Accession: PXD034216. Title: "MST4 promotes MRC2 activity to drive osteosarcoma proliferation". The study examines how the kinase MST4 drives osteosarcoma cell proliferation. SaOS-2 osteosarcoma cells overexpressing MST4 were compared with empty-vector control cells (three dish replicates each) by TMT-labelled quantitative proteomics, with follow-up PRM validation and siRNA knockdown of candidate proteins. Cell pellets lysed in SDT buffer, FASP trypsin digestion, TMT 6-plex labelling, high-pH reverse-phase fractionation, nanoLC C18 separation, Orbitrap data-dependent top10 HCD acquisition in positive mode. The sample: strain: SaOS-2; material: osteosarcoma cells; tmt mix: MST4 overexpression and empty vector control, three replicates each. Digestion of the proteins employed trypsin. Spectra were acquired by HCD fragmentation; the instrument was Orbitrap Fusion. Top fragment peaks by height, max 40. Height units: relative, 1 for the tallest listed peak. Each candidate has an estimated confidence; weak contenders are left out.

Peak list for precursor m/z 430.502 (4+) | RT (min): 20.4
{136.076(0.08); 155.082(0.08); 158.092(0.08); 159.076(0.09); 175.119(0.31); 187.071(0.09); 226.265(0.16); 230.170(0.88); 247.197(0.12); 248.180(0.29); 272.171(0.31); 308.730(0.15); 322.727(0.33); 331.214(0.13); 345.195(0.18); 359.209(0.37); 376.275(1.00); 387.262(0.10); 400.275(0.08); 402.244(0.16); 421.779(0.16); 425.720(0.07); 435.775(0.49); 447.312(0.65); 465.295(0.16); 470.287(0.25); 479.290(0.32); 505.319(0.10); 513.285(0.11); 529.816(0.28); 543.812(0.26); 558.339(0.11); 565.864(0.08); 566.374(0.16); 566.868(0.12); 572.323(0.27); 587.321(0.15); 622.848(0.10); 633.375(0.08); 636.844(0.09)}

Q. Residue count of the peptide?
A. The peptide has 10 residues.

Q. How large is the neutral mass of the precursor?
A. Multiplying (m/z − 1.00728) by 4 gives a neutral mass of 1717.979 Da.

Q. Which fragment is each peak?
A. 159.076: int(EG-CO), 187.071: int(EG), 230.170: cleaved tag, 322.727: b2++, 376.275: y1, 435.775: b4++, 447.312: y2, 470.287: b5-H2O++, 479.290: b5++, 543.812: b6++, 558.339: y3-H2O, 572.323: b7++, 633.375: y4, 636.844: b8++

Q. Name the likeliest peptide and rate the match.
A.
* (tmt)-GK(tmt)PESEGEAK(tmt) [99%]

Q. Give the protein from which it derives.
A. Transcription elongation factor A protein-like 4 (TCEAL4, Q96EI5), residues 63 to 72.

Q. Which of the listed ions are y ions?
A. y1, y2 and y4.

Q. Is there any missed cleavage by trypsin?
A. Zero.

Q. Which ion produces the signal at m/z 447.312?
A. The ion y2 gives the peak at m/z 447.312; it corresponds to the last 2 residues (AK), charge 1+.